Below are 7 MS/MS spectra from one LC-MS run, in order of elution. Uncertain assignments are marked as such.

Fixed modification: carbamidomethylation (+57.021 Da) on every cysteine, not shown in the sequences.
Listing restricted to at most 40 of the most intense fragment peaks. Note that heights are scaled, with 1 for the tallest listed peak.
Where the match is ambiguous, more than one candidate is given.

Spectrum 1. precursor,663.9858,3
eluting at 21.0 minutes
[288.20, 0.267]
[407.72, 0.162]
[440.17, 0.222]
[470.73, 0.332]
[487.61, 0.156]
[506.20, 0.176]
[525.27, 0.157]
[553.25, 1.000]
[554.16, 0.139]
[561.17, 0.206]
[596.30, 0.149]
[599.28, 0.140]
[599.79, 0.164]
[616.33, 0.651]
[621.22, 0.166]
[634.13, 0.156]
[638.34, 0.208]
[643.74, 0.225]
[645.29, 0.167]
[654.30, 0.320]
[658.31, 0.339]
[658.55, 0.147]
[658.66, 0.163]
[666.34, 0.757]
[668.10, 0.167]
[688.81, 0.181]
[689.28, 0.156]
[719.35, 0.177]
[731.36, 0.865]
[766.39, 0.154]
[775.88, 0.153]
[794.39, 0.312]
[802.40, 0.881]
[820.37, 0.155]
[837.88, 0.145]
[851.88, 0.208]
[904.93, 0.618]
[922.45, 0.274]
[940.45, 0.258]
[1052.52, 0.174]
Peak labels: -
Top candidate: no confident match

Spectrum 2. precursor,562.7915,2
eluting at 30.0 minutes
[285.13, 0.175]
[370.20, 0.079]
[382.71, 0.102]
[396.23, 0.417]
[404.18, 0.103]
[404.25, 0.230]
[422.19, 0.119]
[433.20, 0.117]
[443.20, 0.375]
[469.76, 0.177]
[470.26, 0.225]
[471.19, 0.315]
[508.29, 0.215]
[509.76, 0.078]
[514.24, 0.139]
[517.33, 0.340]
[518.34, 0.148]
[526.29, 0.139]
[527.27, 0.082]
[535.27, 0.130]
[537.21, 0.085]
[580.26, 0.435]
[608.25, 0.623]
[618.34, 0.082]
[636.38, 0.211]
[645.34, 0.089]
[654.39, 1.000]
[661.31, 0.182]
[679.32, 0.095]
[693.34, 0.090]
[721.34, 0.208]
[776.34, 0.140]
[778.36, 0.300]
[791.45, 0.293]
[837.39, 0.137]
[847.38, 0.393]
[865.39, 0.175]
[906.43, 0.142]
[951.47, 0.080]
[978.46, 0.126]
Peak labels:
404.25  y4
517.33  y5
654.39  y6
791.45  y7
396.23  y7++
469.76  y8++
527.27  y9++
471.19  b4
608.25  b5
721.34  b6
778.36  b7
865.39  b8
433.20  b8++
978.46  b9
636.38  y6-H2O
847.38  b8-H2O
443.20  a4
580.26  a5
693.34  a6
837.39  a8
285.13  internal FH
422.19  internal FHH
535.27  internal FHHI
537.21  internal DFHH
Top candidate: ADFHHIGSIK
Confidence: 99%
Calculated mass: 1123.5774 Da | Share of listed intensity explained: 76%

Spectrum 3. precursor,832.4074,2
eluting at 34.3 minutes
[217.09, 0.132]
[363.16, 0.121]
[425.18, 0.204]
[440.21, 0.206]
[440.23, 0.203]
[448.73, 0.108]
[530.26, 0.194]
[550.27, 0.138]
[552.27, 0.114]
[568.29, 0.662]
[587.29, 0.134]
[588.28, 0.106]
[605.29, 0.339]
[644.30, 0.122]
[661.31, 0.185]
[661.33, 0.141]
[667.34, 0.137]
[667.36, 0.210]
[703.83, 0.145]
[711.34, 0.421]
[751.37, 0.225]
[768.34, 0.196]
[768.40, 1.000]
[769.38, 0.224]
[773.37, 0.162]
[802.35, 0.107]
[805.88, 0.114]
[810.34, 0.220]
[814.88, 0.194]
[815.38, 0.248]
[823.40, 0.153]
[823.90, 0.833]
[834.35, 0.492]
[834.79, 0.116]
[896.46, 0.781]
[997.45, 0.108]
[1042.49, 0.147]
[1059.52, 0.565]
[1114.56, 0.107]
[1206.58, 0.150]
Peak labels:
440.23  y3
568.29  y4
667.36  y5
768.40  y6
896.46  y7
448.73  y7++
1059.52  y8
530.26  y8++
1206.58  y9
711.34  y11++
605.29  b5
768.34  b6
997.45  b8
751.37  y6-NH3
1042.49  y8-NH3
440.21  b4-H2O
587.29  b5-H2O
823.40  p-H2O++
823.90  p-NH3++
363.16  internal TNF
425.18  internal NFY
Top candidate: ELTNFYQTVQQHR
Confidence: 99%
Calculated mass: 1662.8114 Da | Share of listed intensity explained: 68%

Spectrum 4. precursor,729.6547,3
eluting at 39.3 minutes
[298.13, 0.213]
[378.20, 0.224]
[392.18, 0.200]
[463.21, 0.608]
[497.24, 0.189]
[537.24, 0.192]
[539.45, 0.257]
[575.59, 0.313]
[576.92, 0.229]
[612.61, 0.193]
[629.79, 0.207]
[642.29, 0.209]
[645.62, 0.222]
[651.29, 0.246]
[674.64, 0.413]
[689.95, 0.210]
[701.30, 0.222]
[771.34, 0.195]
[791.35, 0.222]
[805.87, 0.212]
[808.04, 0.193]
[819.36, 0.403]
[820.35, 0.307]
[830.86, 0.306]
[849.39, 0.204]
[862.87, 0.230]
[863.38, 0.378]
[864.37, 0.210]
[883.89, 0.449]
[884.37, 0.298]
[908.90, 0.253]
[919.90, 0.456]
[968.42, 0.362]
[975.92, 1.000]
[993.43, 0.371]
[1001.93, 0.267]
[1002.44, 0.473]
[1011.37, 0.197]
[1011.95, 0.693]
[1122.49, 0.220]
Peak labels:
463.21  y4
908.90  y17++
1001.93  y18++
1122.49  b11
819.36  b15++
862.87  b16++
975.92  b18++
884.37  y8-H2O
993.43  y18-NH3++
1002.44  b19-H2O++
298.13  internal PEA
Top candidate: SPWGCVGHGALYHSQSPEAF
Confidence: 90%
Calculated mass: 2185.9640 Da | Share of listed intensity explained: 35%

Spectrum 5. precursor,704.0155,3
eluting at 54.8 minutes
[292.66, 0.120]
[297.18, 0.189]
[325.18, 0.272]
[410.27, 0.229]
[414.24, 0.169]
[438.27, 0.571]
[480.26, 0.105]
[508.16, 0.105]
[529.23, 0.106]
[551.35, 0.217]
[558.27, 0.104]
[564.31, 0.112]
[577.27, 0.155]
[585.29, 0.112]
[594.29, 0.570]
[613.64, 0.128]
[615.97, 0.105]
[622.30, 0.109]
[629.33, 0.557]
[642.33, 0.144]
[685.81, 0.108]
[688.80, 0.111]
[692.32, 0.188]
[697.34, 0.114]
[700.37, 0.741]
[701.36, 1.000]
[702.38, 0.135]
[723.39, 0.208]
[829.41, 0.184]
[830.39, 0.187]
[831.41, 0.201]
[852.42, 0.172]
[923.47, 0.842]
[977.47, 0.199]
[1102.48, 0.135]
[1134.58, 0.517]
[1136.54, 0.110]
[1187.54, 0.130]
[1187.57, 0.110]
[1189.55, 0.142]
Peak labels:
414.24  y4
629.33  y6
700.37  y7
829.41  y8
1187.57  y11
594.29  y11++
325.18  b4
438.27  b5
551.35  b6
723.39  b8
852.42  b9
923.47  b10
1134.58  b12
585.29  y11-H2O++
685.81  y13-NH3++
410.27  a5
Top candidate: PGGLLLGDEAPNFEANTT(-18.01)VGR
Confidence: 75%
Close rivals: PGGLLLGDEAPNFEANT(-18.01)TVGR (confidence 10%); another sequence or form (confidence 15%)

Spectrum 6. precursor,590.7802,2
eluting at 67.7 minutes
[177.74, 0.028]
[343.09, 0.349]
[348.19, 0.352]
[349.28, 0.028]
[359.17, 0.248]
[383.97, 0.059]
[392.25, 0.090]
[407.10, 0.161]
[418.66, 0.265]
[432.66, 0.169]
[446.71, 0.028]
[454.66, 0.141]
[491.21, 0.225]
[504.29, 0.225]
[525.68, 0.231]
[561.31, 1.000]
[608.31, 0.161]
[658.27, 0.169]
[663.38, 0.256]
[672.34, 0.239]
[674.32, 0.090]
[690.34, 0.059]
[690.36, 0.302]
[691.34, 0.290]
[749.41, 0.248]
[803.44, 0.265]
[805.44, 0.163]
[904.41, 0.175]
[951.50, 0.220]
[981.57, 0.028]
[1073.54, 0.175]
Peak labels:
561.31  y4
690.36  y5
803.44  y6
491.21  b4
672.34  y5-H2O
Top candidate: DDFIECLLR
Confidence: 75%
Close rivals: another sequence or form (confidence 25%)

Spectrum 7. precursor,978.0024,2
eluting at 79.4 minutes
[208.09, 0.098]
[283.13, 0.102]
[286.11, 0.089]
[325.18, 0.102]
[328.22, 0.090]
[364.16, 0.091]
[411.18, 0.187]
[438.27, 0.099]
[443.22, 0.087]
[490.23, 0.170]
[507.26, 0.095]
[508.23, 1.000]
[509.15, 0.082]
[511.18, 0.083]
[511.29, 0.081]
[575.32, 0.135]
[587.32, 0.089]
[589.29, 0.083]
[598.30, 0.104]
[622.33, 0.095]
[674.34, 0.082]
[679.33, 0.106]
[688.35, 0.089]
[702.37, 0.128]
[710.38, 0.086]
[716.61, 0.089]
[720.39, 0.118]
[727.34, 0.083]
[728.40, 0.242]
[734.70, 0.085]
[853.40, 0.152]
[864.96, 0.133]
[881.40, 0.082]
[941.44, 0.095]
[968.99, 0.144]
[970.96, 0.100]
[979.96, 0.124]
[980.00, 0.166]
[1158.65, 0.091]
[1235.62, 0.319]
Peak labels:
283.13  y2
411.18  y3
508.23  y4
853.40  y7
1235.62  y11
328.22  b3
720.39  b6
490.23  y4-H2O
438.27  b4-H2O
702.37  b6-H2O
968.99  p-H2O++
Top candidate: TLLQTYPVVSMTLPQTY
Confidence: 90%
Calculated mass: 1954.0122 Da | Share of listed intensity explained: 46%

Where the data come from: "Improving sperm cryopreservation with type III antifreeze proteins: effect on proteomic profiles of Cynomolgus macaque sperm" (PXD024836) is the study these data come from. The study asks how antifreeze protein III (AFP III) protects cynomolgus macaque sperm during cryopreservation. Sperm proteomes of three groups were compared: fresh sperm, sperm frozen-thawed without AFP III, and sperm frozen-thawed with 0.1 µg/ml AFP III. Conditions of this sample: organism: Macaca fascicularis; material: sperm. Digestion of the proteins employed trypsin. Instrument of acquisition: timsTOF Pro.